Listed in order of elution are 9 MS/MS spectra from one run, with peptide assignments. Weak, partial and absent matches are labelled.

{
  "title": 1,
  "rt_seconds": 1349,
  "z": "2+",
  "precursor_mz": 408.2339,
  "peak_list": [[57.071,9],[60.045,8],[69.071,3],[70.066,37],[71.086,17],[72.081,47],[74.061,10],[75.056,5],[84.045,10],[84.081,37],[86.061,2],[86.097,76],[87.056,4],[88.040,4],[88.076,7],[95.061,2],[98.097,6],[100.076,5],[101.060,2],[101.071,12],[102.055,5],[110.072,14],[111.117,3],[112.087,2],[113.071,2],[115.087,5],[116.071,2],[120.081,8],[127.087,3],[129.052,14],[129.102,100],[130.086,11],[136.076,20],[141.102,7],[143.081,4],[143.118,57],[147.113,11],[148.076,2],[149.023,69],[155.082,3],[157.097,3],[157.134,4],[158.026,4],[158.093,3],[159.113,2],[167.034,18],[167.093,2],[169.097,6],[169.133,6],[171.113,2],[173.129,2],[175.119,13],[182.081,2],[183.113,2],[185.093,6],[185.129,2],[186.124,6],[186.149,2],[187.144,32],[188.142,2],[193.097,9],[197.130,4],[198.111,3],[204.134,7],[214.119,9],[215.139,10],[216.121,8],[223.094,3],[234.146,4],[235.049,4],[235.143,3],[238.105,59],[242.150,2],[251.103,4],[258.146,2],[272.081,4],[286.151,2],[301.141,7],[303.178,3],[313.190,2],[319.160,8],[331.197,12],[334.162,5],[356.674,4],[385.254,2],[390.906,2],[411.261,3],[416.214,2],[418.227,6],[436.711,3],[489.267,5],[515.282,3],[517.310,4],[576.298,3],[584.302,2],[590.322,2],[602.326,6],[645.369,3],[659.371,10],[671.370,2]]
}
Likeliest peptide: [Carbamidomethyl]-VGLASPSK
Confidence: moderate
Explained peaks:
imm S 60.045
imm P 70.066
imm V 72.081
imm K-NH3 84.081
imm L/I 86.097
a1 129.102
y1-NH3 130.086
y1 147.113
b1 157.097
a2 186.124
b2 214.119
y2 234.146
int GLA 242.150
y3-H2O 313.190
y3 331.197
y4 418.227
y5 489.267
y7 659.371

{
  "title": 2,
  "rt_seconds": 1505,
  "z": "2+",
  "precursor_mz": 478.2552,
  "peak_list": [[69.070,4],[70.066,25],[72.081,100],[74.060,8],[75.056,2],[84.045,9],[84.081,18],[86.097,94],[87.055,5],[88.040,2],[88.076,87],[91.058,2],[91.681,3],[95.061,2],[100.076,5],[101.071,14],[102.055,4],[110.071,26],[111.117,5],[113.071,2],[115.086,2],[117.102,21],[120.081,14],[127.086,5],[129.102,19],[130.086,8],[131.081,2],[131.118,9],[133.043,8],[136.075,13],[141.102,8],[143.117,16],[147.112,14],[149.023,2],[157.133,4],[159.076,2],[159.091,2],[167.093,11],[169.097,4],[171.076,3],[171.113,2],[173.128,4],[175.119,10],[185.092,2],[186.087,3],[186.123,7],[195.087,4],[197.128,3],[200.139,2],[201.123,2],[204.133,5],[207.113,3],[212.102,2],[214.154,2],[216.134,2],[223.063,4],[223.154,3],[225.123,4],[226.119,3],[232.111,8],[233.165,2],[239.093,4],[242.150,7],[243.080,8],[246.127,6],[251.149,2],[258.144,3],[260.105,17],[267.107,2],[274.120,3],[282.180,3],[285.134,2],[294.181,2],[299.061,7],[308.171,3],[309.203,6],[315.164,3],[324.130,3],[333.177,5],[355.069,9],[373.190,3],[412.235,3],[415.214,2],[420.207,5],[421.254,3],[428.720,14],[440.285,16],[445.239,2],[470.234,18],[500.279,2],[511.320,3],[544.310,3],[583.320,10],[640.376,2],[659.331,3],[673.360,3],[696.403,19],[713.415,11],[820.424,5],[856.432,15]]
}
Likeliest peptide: VC[Carbamidomethyl]LLHE[Carbamidomethyl]K
Confidence: moderate
Not ruled out: VC[Carbamidomethyl]LLH[Carbamidomethyl]EK - very low
Localization is not certain.
Explained peaks (top candidate):
imm V 72.081
imm K-NH3 84.081
imm L/I 86.097
imm H 110.071
y1-H2O 129.102
y1-NH3 130.086
imm C(cam) 133.043
y1 147.112
a2 232.111
b2 260.105
y2-H2O 315.164
y2 333.177
b3 373.190
y6-NH3²⁺ 420.207
y6²⁺ 428.720
y3 470.234
y4 583.320
y5 696.403
y6 856.432

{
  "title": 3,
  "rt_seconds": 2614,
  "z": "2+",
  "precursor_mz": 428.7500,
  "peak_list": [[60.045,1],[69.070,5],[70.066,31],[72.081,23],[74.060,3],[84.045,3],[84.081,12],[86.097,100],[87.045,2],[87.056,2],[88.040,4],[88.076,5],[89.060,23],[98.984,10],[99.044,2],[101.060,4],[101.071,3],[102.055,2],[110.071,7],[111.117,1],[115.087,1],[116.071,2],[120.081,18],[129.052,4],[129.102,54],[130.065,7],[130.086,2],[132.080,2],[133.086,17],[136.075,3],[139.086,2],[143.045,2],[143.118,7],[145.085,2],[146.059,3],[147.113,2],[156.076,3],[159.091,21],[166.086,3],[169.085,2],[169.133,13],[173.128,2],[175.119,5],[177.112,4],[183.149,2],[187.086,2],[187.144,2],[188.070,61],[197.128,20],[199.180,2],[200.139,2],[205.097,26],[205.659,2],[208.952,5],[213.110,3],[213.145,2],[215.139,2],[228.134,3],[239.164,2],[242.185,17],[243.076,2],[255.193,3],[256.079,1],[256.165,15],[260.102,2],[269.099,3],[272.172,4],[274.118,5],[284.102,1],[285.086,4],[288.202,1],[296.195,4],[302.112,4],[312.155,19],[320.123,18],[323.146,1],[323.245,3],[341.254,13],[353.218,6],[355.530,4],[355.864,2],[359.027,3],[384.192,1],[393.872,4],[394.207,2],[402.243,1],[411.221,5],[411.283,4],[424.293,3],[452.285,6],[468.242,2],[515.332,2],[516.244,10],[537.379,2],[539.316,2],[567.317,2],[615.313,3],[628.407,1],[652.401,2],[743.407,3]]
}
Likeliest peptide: IKVPVDW
Confidence: high
Precursor error: +0.0 ppm | Share of listed intensity explained: 43% | Stretches of unproven order: P4-V5
Explained peaks:
imm P 70.066
imm V 72.081
imm K-NH3 84.081
imm L/I 86.097
imm D 88.040
imm W 159.091
y1-H2O 187.086
y1 205.097
b2 242.185
int VPV 296.195
y2-H2O 302.112
int PVD 312.155
y2 320.123
b3-H2O 323.245
b3 341.254
int VPVD 411.221
int KVPV 424.293
y4 516.244
b5 537.379
y5 615.313
b6 652.401
y6 743.407

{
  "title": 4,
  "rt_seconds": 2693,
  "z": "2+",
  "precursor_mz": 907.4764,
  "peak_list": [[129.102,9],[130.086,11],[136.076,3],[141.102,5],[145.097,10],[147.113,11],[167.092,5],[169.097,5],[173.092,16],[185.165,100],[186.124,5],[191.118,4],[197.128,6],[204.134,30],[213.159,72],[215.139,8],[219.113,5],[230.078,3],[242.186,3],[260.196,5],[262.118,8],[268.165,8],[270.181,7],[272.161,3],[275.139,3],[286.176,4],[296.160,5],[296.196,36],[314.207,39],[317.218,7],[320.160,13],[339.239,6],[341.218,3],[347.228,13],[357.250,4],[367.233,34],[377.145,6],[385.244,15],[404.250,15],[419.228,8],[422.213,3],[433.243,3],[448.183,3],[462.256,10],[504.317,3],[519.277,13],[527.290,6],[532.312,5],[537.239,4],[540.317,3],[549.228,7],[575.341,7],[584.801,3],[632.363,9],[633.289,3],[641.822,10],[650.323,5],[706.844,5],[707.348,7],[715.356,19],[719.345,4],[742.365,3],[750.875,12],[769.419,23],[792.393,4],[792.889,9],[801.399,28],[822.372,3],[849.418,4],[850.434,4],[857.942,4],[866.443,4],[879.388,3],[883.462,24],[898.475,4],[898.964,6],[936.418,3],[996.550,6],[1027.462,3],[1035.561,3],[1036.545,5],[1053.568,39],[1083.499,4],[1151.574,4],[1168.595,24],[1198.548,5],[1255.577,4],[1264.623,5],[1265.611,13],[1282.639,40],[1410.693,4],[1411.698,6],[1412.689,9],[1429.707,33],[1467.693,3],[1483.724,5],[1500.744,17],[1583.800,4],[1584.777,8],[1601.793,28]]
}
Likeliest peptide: VITAFNDGLNH[Carbamidomethyl]LDSLK
Confidence: low
Not ruled out: VITAFNDGLNHLD[Carbamidomethyl]SLK - very low
Localization is not certain.
Explained peaks (top candidate):
y1-H2O 129.102
y1-NH3 130.086
int TA-CO 145.097
y1 147.113
int TA 173.092
a2 185.165
int AF-CO 191.118
int IT-H2O 197.128
b2 213.159
int IT 215.139
int AF 219.113
int ND 230.078
y2-H2O 242.186
y2 260.196
int FN 262.118
int ITA-H2O 268.165
int ITA 286.176
b3-H2O 296.196
b3 314.207
int TAF 320.160
y3 347.228
a4 357.250
b4-H2O 367.233
int FND 377.145
b4 385.244
int LNH[Carbamidomethyl] 422.213
int ITAF 433.243
int AFND 448.183
y4 462.256
a5 504.317
y9²⁺ 527.290
b5 532.312
int NH[Carbamidomethyl]LD 537.239
y5 575.341
y10²⁺ 584.801
y11²⁺ 641.822
y12-NH3²⁺ 706.844
y12-NH3²⁺ iso1 707.348
y12²⁺ 715.356
y13-NH3²⁺ 742.365
y13²⁺ 750.875
y6 769.419
y14-H2O²⁺ 792.393
y14-NH3²⁺ 792.889
y14²⁺ 801.399
y15²⁺ 857.942
y7-NH3 866.443
y7 883.462
precursor-H2O²⁺ 898.475
precursor-NH3²⁺ 898.964
y8 996.550
y9-H2O 1035.561
y9-NH3 1036.545
y9 1053.568
y10-NH3 1151.574
y10 1168.595
y11-H2O 1264.623
y11-NH3 1265.611
y11 1282.639
y12-H2O 1411.698
y12-NH3 1412.689
y12 1429.707
y13-NH3 1483.724
y13 1500.744
y14-NH3 1584.777
y14 1601.793

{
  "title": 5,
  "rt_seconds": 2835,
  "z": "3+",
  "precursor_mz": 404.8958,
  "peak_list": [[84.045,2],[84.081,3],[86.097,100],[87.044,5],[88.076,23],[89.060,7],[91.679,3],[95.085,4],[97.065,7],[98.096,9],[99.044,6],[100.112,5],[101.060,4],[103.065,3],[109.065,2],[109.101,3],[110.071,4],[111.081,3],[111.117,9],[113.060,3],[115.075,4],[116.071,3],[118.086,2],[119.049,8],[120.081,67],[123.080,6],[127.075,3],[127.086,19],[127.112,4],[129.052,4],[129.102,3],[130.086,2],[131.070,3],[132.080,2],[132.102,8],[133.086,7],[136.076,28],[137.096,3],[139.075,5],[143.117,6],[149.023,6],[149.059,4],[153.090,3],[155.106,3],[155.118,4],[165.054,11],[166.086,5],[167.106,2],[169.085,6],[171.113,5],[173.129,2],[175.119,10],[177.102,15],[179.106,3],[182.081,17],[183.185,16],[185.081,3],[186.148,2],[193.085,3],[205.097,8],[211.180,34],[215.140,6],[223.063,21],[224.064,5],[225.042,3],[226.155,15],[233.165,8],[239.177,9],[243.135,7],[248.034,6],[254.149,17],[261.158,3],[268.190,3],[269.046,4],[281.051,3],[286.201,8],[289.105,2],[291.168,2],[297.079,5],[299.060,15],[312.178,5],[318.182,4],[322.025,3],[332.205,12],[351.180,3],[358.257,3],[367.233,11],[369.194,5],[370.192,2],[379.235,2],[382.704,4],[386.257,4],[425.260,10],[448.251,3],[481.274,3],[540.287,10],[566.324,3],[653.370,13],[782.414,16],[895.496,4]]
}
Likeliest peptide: LGFLELDLHR
Confidence: very high
Precursor error: -0.6 ppm | Share of listed intensity explained: 32% | Stretches of unproven order: L1-G2
Explained peaks:
imm E-H2O 84.045
imm L/I 86.097
imm H 110.071
imm F 120.081
a2 143.117
b2 171.113
y1 175.119
y2 312.178
b3 318.182
y6-H2O²⁺ 382.704
y3 425.260
y7²⁺ 448.251
y4 540.287
y5 653.370
y6 782.414
y7 895.496

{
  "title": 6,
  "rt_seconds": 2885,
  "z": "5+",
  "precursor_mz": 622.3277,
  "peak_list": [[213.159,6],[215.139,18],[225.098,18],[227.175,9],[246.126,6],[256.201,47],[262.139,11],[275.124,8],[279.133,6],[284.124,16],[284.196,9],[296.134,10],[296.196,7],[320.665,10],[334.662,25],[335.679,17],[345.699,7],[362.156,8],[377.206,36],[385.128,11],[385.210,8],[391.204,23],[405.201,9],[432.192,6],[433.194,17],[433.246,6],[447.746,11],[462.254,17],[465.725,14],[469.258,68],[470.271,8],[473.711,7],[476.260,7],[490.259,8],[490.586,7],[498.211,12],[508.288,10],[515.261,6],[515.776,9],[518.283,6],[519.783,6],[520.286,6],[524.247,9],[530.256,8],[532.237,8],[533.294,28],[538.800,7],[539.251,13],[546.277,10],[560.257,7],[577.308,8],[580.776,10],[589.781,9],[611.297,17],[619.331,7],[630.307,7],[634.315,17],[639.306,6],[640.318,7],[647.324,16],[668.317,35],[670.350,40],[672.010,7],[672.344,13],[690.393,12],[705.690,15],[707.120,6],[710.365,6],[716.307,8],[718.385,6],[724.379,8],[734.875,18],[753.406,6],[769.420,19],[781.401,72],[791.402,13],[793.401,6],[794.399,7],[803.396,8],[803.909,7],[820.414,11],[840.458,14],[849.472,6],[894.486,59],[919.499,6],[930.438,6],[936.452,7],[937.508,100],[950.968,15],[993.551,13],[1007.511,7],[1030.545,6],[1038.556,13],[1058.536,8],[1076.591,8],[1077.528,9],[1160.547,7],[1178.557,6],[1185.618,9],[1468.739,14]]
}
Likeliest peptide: [Carbamidomethyl]-LLSHC[Carbamidomethyl]LLVTLASHHPADFTPAVHASLDK
Confidence: low
Not ruled out: LLSH[Carbamidomethyl]C[Carbamidomethyl]LLVTLASHHPADFTPAVHASLDK - very low
Localization is not certain.
Explained peaks (top candidate):
int LV 213.159
int TL 215.139
int SH 225.098
int LL 227.175
a2 256.201
y2 262.139
int HH 275.124
int PAD 284.124
b2 284.196
int ASH 296.134
b5²⁺ 334.662
y6²⁺ 335.679
int SHH 362.156
int SHC[Carbamidomethyl] 385.128
y7²⁺ 385.210
b6²⁺ 391.204
int ASHH 433.194
b7²⁺ 447.746
y4 462.254
y9²⁺ 469.258
int PAVHA 476.260
int LSHC[Carbamidomethyl] 498.211
b4 508.288
y10²⁺ 519.783
y10²⁺ iso1 520.286
int PADFT 532.237
y5 533.294
b9-H2O²⁺ 538.800
y18³⁺ 634.315
a5 640.318
b5 668.317
y6 670.350
y19³⁺ 672.010
y19³⁺ iso1 672.344
y20³⁺ 705.690
b19³⁺ 724.379
y14²⁺ 734.875
a6 753.406
y7 769.420
b6 781.401
y15-H2O²⁺ 794.399
y15²⁺ 803.396
y8 840.458
b7 894.486
y9-H2O 919.499
y9 937.508
y18²⁺ 950.968
b8 993.551
y19²⁺ 1007.511
y10 1038.556
b9-H2O 1076.591
y11 1185.618
y14 1468.739

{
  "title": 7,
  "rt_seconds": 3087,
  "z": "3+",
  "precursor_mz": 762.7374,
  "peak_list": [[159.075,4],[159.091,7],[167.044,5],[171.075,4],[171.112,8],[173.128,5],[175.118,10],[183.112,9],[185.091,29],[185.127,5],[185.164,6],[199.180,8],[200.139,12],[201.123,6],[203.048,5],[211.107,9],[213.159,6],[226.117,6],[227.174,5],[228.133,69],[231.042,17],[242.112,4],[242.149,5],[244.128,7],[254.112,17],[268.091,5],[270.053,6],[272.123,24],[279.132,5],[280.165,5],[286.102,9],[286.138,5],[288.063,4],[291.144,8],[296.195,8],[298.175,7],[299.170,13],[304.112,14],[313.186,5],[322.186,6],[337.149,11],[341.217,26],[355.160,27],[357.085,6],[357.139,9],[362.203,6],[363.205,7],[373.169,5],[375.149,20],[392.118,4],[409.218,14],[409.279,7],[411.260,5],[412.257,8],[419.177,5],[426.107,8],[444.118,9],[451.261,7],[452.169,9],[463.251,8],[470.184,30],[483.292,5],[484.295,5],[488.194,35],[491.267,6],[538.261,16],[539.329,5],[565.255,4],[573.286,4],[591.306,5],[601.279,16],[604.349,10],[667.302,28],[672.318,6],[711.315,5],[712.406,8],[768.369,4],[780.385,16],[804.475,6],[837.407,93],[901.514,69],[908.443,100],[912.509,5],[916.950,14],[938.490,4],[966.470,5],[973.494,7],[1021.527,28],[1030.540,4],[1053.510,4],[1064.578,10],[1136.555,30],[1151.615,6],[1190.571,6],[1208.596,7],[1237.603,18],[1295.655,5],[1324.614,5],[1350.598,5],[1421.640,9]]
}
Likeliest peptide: LNLIGGLAIAC[Carbamidomethyl]HDSFIQTSQK
Confidence: very high
Precursor error: +2.9 ppm | Share of listed intensity explained: 29% | Stretches of unproven order: L1-N2, G5-I9, S14-I16, S19-K21
Explained peaks:
a2 200.139
b2-NH3 211.107
b2 228.133
int GLA 242.149
int GGLA 299.170
b3 341.217
y3 362.203
y4 463.251
y5 591.306
y11-NH3²⁺ 667.302
y12²⁺ 711.315
y17-NH3²⁺ 908.443
y17²⁺ 916.950
y8 938.490
y18²⁺ 973.494
y19-NH3²⁺ 1021.527
y9 1053.510
y10 1190.571
y11 1350.598
y12 1421.640

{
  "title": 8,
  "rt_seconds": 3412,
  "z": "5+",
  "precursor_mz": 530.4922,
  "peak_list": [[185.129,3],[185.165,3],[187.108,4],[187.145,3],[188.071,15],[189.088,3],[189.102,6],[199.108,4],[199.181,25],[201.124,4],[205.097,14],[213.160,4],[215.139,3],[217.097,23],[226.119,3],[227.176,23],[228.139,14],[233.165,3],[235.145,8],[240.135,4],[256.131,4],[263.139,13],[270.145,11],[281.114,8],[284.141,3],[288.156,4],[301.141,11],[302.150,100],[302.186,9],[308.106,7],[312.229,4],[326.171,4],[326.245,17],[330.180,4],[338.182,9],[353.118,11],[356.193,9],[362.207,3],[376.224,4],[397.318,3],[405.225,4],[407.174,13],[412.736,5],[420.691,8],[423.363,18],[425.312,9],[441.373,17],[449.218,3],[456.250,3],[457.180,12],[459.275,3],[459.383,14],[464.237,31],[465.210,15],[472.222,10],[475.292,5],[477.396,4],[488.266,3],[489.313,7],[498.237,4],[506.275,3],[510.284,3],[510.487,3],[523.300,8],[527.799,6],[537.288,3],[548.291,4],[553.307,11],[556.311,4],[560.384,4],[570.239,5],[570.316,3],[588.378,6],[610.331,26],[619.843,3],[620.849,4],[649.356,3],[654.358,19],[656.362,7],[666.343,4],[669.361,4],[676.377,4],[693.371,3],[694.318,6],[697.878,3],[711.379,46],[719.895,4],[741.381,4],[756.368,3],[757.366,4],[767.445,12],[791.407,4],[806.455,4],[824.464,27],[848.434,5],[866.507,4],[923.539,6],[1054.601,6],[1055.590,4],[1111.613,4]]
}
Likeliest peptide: YELGSGLAVLRSHEPLTLGRWHR at M+1
Confidence: low
Explained peaks:
y5²⁺ 356.193
y6²⁺ 412.736
b15³⁺ 537.288
y4 654.358
y5 711.379
y6 824.464

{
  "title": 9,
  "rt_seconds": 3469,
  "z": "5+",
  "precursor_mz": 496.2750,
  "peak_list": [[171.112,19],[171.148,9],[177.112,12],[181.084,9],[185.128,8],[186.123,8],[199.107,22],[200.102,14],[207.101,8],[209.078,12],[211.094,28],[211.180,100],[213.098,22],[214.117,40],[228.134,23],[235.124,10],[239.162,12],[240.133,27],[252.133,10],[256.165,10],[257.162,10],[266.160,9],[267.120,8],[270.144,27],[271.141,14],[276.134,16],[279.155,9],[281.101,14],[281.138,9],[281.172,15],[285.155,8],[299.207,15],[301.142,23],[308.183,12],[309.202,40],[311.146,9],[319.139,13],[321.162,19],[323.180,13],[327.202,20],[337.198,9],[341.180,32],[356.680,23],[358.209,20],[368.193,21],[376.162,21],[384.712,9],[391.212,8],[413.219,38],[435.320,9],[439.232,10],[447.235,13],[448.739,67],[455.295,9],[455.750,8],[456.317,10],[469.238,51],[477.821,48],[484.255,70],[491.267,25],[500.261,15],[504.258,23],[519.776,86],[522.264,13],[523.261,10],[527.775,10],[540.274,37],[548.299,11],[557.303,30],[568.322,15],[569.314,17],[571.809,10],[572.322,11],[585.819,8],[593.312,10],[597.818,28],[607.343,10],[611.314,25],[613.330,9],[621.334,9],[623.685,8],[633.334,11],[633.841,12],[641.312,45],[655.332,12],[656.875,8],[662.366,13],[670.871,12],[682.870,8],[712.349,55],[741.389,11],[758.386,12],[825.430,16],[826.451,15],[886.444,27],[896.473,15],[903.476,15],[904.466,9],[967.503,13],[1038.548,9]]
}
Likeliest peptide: unassigned

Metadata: The sample: material: lung. Digestion protease: trypsin. Peptides were fragmented with HCD.